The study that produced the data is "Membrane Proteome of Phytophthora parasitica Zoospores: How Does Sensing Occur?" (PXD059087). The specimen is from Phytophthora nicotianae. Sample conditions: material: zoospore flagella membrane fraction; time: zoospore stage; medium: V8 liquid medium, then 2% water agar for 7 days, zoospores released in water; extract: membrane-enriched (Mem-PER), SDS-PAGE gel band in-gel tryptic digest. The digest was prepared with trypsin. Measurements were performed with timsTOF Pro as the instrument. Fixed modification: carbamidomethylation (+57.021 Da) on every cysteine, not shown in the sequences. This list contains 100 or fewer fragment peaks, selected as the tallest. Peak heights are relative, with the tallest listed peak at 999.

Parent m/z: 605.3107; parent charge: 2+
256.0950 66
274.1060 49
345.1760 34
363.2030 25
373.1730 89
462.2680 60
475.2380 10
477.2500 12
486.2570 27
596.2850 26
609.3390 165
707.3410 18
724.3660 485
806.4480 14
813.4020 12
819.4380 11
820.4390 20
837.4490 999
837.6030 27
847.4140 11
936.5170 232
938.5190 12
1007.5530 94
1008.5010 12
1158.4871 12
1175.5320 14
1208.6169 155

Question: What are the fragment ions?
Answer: 256.0950 [b3-H2O] | 274.1060 [b3] | 345.1760 [a4] | 363.2030 [y3] | 373.1730 [b4] | 462.2680 [y4] | 486.2570 [b5] | 609.3390 [y5] | 707.3410 [y6-NH3] | 724.3660 [y6] | 819.4380 [y7-H2O] | 837.4490 [y7] | 847.4140 [b8] | 936.5170 [y8] | 1007.5530 [y9]

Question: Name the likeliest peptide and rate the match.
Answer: DSAVIDFVTSR
Conf.: confident

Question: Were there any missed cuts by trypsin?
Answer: Zero missed sites.

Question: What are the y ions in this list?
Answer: y3, y4, y5, y6, y7, y8 and y9.